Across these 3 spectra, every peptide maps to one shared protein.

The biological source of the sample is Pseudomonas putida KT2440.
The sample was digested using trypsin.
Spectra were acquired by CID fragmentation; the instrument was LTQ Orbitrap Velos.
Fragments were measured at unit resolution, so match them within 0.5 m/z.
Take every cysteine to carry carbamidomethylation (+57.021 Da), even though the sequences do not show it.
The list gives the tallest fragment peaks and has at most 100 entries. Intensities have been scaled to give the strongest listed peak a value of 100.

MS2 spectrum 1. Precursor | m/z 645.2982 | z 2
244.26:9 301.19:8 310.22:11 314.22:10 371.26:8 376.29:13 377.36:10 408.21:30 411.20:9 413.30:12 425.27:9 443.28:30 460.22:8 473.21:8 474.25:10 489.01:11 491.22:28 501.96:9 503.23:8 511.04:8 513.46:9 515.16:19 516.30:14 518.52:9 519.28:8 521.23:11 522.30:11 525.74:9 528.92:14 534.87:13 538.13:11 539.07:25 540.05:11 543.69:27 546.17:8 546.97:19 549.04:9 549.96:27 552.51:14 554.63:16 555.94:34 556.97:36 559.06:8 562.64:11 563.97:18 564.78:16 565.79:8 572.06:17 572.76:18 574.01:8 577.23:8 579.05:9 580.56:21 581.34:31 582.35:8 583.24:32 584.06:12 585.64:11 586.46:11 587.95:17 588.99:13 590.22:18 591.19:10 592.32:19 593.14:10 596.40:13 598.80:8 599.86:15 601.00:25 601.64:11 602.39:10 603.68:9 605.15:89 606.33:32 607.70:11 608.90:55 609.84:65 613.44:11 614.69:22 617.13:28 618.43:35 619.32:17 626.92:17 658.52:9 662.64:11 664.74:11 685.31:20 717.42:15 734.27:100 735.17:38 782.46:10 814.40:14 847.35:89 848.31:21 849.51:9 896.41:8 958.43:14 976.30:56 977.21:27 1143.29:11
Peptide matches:
1. GAGQELENDTQK, probability 99%
Peak annotations:
- b4, 314.22
- y3, 376.29
- b5-H2O, 425.27
- b5, 443.28
- y4, 491.22
- b6-H2O, 538.13
- y10²⁺, 581.34
- y5, 605.15
- y5 isotope, 606.33
- b7, 685.31
- y6, 734.27
- y6 isotope, 735.17
- y7, 847.35
- y7 isotope, 848.31
- b9-H2O, 896.41
- y8, 976.30
- y8 isotope, 977.21
- b11, 1143.29

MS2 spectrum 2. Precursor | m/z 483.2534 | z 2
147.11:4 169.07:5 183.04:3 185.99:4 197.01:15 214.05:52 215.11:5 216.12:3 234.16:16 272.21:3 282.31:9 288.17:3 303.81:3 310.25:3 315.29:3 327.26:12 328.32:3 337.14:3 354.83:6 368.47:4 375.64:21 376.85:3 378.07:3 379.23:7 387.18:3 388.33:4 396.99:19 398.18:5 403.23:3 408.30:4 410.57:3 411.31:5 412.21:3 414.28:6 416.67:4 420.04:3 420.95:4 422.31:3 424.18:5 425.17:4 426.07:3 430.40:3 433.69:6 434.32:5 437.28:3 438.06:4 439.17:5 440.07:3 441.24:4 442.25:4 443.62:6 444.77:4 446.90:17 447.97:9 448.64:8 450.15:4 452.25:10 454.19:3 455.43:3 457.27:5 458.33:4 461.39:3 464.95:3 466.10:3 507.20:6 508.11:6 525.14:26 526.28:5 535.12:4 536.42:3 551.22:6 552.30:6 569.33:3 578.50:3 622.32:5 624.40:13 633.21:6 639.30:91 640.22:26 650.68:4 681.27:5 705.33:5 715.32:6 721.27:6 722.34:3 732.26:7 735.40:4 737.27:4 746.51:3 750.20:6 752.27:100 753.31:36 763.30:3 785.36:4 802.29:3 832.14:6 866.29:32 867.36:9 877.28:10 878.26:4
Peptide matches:
1. VNINQYSK, probability 99%
Peak annotations:
- y1, 147.11
- a2, 185.99
- b2-NH3, 197.01
- b2, 214.05
- y2, 234.16
- b3, 327.26
- y3, 396.99
- y3 isotope, 398.18
- b4, 441.24
- y4-H2O, 507.20
- y4, 525.14
- y4 isotope, 526.28
- b5-H2O, 551.22
- b5, 569.33
- y5, 639.30
- y5 isotope, 640.22
- b6, 732.26
- y6, 752.27
- y6 isotope, 753.31
- b7-NH3, 802.29
- y7, 866.29
- y7 isotope, 867.36

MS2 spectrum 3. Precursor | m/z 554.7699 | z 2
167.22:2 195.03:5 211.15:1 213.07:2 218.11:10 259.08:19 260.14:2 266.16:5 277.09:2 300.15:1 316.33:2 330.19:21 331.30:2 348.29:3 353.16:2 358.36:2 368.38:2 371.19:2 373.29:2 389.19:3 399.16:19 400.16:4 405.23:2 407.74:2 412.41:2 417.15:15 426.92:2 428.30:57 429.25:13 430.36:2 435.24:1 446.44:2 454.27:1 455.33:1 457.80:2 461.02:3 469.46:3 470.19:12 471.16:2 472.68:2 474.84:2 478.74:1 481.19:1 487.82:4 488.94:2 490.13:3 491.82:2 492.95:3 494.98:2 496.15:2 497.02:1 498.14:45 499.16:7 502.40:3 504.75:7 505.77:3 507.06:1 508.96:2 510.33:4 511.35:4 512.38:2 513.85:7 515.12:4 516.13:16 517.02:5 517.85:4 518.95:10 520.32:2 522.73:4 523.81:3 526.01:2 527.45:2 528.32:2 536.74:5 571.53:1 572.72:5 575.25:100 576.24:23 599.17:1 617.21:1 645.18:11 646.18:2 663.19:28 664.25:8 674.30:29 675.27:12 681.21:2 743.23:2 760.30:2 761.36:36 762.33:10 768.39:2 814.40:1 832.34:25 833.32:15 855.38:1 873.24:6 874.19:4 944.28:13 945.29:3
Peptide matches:
1. EM[Oxidation]ASVM[Oxidation]PLAK, probability 99%
Peak annotations:
- y2, 218.11
- b2-H2O, 259.08
- b2, 277.09
- b3-H2O, 330.19
- b4-H2O or y8²⁺, 417.15
- y4, 428.30
- y4 isotope, 429.25
- b5-H2O, 516.13
- b5-H2O isotope, 517.02
- y5, 575.25
- y5 isotope, 576.24
- b6-H2O, 663.19
- b6-H2O isotope, 664.25
- y6, 674.30
- y6 isotope, 675.27
- b6, 681.21
- y7, 761.36
- y7 isotope, 762.33
- y8, 832.34
- y8 isotope, 833.32
- b8-H2O, 873.24
- b8-H2O isotope, 874.19
- b9-H2O, 944.28
- b9-H2O isotope, 945.29

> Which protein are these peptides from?
DUF3313 domain-containing protein (PP_3145, Q88I56).

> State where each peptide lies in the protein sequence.
VNINQYSK (107-114), EMASVMPLAK (151-160), GAGQELENDTQK (233-244).

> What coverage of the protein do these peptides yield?
Of 273 residues, they cover 30 (11%).